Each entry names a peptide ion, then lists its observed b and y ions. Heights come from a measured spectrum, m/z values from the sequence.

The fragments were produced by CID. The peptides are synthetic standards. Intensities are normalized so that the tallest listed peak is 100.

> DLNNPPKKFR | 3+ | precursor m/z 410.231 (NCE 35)
  175.119 / 1 (y_1)
  225.645 / 1 (y_3(2+))
  229.118 / 8 (b_2)
  289.692 / 1 (y_4(2+))
  322.187 / 3 (y_2)
  338.219 / 1 (y_5(2+))
  343.161 / 1 (b_3)
  386.745 / 10 (y_6(2+))
  390.206 / 4 (b_7(2+))
  443.767 / 5 (y_7(2+))
  450.282 / 1 (y_3)
  454.253 / 1 (b_8(2+))
  457.204 / 1 (b_4)
  500.788 / 100 (y_8(2+))
  527.788 / 1 (b_9(2+))
  557.330 / 1 (y_9(2+))
  578.377 / 1 (y_4)
  651.310 / 1 (b_6)
  675.430 / 1 (y_5)
  772.483 / 1 (y_6)
  779.405 / 1 (b_7)

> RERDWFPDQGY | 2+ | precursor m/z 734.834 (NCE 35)
  239.103 / 1 (y_2)
  286.151 / 3 (b_2)
  367.161 / 2 (y_3)
  372.183 / 1 (b_5(2+))
  442.252 / 2 (b_3)
  445.717 / 2 (b_6(2+))
  482.188 / 1 (y_4)
  494.243 / 2 (b_7(2+))
  551.757 / 100 (b_8(2+))
  557.279 / 13 (b_4)
  579.241 / 18 (y_5)
  592.262 / 1 (y_9(2+))
  615.786 / 3 (b_9(2+))
  644.297 / 4 (b_10(2+))
  656.783 / 1 (y_10(2+))
  726.309 / 10 (y_6)
  743.358 / 1 (b_5)
  890.427 / 3 (b_6)
  912.389 / 7 (y_7)
  987.480 / 1 (b_7)
  1027.416 / 1 (y_8)
  1102.506 / 3 (b_8)
  1183.517 / 2 (y_9)
  1287.587 / 1 (b_10)
  1312.559 / 1 (y_10)

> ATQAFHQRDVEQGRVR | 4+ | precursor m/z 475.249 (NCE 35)
  173.092 / 3 (b_2)
  175.119 / 1 (y_1)
  244.159 / 1 (y_4(2+))
  248.809 / 1 (y_6(3+))
  274.187 / 1 (y_2)
  301.151 / 1 (b_3)
  308.188 / 4 (y_5(2+))
  328.661 / 1 (b_6(2+))
  352.505 / 1 (b_9(3+))
  372.188 / 3 (b_4)
  372.207 / 3 (y_9(3+))
  385.528 / 1 (b_10(3+))
  392.690 / 1 (b_7(2+))
  414.894 / 6 (y_10(3+))
  422.243 / 8 (y_7(2+))
  430.288 / 1 (y_3)
  460.580 / 41 (y_11(3+))
  470.741 / 1 (b_8(2+))
  479.757 / 1 (y_8(2+))
  487.310 / 1 (y_4)
  490.236 / 1 (b_13(3+))
  509.603 / 22 (y_12(3+))
  519.256 / 1 (b_5)
  528.255 / 1 (b_9(2+))
  533.282 / 62 (y_13(3+))
  542.269 / 1 (b_14(3+))
  557.807 / 1 (y_9(2+))
  575.968 / 100 (y_14(3+))
  577.789 / 1 (b_10(2+))
  609.650 / 9 (y_15(3+))
  615.369 / 1 (y_5)
  621.837 / 1 (y_10(2+))
  642.310 / 2 (b_11(2+))
  656.315 / 2 (b_6)
  690.366 / 1 (y_11(2+))
  744.411 / 1 (y_6)
  763.900 / 1 (y_12(2+))
  784.374 / 1 (b_7)
  799.419 / 1 (y_13(2+))
  843.480 / 1 (y_7)

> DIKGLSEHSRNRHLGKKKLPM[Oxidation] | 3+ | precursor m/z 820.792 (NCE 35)
  263.106 / 77 (y_2)
  264.163 / 6 (b_5(2+))
  372.200 / 1 (b_7(2+))
  376.190 / 17 (y_3)
  414.235 / 5 (b_4)
  504.285 / 15 (y_4)
  527.319 / 13 (b_5)
  534.323 / 3 (y_9(2+))
  562.296 / 3 (b_10(2+))
  612.374 / 5 (y_10(2+))
  614.351 / 4 (b_6)
  619.318 / 1 (b_11(2+))
  632.380 / 12 (y_5)
  669.395 / 5 (y_11(2+))
  697.368 / 62 (b_12(2+))
  743.393 / 26 (b_7)
  747.446 / 10 (y_12(2+))
  760.475 / 26 (y_6)
  765.898 / 100 (b_13(2+))
  817.496 / 2 (y_7)
  850.951 / 20 (b_15(2+))
  859.491 / 42 (y_14(2+))
  880.452 / 4 (b_8)
  914.998 / 31 (b_16(2+))
  924.013 / 25 (y_15(2+))
  930.581 / 9 (y_8)
  967.529 / 26 (y_16(2+))
  1024.071 / 17 (y_17(2+))
  1043.093 / 100 (b_18(2+))
  1052.581 / 70 (y_18(2+))
  1067.639 / 15 (y_9)
  1116.629 / 14 (y_19(2+))
  1123.585 / 6 (b_10)
  1173.171 / 1 (y_20(2+))
  1223.740 / 1 (y_10)
  1237.628 / 2 (b_11)
  1337.783 / 1 (y_11)
  1393.729 / 2 (b_12)
  1493.885 / 2 (y_12)

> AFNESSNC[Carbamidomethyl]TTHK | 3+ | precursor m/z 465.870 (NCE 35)
  147.113 / 1 (y_1)
  193.113 / 1 (y_3(2+))
  219.113 / 7 (b_2)
  284.172 / 1 (y_2)
  323.652 / 1 (y_5(2+))
  333.156 / 1 (b_3)
  380.674 / 1 (y_6(2+))
  385.219 / 1 (y_3)
  424.190 / 2 (y_7(2+))
  486.267 / 1 (y_4)
  532.227 / 6 (y_9(2+))
  549.230 / 1 (b_5)
  589.249 / 100 (y_10(2+))
  625.249 / 1 (b_11(2+))
  636.262 / 1 (b_6)
  646.298 / 1 (y_5)
  662.783 / 4 (y_11(2+))
  750.305 / 1 (b_7)
  760.341 / 1 (y_6)
  847.373 / 1 (y_7)
  910.336 / 1 (b_8)
  934.405 / 1 (y_8)

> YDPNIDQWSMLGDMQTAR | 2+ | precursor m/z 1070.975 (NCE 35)
  347.204 / 3 (y_3)
  376.150 / 1 (b_3)
  475.262 / 3 (y_4)
  490.193 / 1 (b_4)
  555.258 / 1 (y_10(2+))
  603.277 / 8 (b_5)
  606.303 / 11 (y_5)
  648.297 / 1 (y_11(2+))
  712.326 / 1 (y_12(2+))
  718.304 / 3 (b_6)
  721.330 / 6 (y_6)
  778.351 / 30 (y_7)
  826.382 / 4 (y_14(2+))
  846.363 / 7 (b_7)
  883.403 / 2 (y_15(2+))
  891.435 / 16 (y_8)
  931.930 / 100 (y_16(2+))
  989.443 / 6 (y_17(2+))
  1022.476 / 11 (y_9)
  1032.442 / 16 (b_8)
  1109.508 / 23 (y_10)
  1119.474 / 2 (b_9)
  1250.515 / 7 (b_10)
  1295.587 / 16 (y_11)
  1363.599 / 14 (b_11)
  1420.620 / 3 (b_12)
  1423.646 / 11 (y_12)
  1535.647 / 2 (b_13)
  1538.673 / 21 (y_13)
  1651.757 / 3 (y_14)
  1666.688 / 2 (b_14)
  1765.800 / 1 (y_15)
  1794.746 / 1 (b_15)
  1862.852 / 1 (y_16)
  1895.794 / 1 (b_16)
  1966.831 / 2 (b_17)

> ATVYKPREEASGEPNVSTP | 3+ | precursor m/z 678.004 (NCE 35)
  217.118 / 1 (y_2)
  272.160 / 1 (b_3)
  282.163 / 1 (b_5(2+))
  304.150 / 1 (y_3)
  403.219 / 1 (y_4)
  408.740 / 1 (b_7(2+))
  435.224 / 1 (b_4)
  517.262 / 2 (y_5)
  563.319 / 3 (b_5)
  573.301 / 1 (b_10(2+))
  614.314 / 2 (y_6)
  645.328 / 1 (b_12(2+))
  660.372 / 13 (b_6)
  709.849 / 5 (b_13(2+))
  735.347 / 1 (y_14(2+))
  758.376 / 1 (b_14(2+))
  799.394 / 1 (y_15(2+))
  800.378 / 1 (y_8)
  815.397 / 6 (b_15(2+))
  816.473 / 1 (b_7)
  864.931 / 15 (b_16(2+))
  880.926 / 1 (y_16(2+))
  887.411 / 1 (y_9)
  908.447 / 14 (b_17(2+))
  930.460 / 1 (y_17(2+))
  945.515 / 1 (b_8)
  958.971 / 100 (b_18(2+))
  1145.595 / 1 (b_10)
  1232.627 / 1 (b_11)
  1418.691 / 1 (b_13)

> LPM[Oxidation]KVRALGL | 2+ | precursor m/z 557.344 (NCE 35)
  189.123 / 1 (y_2)
  211.144 / 1 (b_2)
  265.176 / 1 (y_5(2+))
  293.175 / 1 (b_5(2+))
  302.207 / 1 (y_3)
  314.711 / 1 (y_6(2+))
  358.180 / 2 (b_3)
  371.226 / 1 (b_6(2+))
  373.245 / 1 (y_4)
  378.758 / 1 (y_7(2+))
  406.744 / 8 (b_7(2+))
  452.276 / 13 (y_8(2+))
  463.286 / 13 (b_8(2+))
  486.274 / 2 (b_4)
  491.797 / 6 (b_9(2+))
  500.802 / 100 (y_9(2+))
  529.346 / 6 (y_5)
  585.343 / 1 (b_5)
  628.414 / 7 (y_6)
  741.444 / 1 (b_6)
  756.509 / 7 (y_7)
  812.481 / 1 (b_7)
  903.544 / 4 (y_8)
  925.565 / 1 (b_8)
  982.587 / 1 (b_9)
  1000.597 / 1 (y_9)